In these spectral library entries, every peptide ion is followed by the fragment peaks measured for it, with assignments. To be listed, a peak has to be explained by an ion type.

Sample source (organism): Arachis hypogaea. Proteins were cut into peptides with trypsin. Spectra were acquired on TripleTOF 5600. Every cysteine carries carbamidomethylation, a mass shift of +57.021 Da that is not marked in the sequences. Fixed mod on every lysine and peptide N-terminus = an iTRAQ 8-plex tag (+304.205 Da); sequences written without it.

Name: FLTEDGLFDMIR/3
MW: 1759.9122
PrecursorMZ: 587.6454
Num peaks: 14
175.120 40 y1
263.103 31 internal FD
271.173 22 y2-17
305.217 32 whole tag
419.249 77 y3
424.281 18 a1
452.279 100 b1
534.275 39 y4
547.345 85 b2-18
565.358 38 b2
648.398 17 b3-18
681.347 47 y5
851.454 34 y7
967.488 27 b6
Match confidence: almost certain, 99%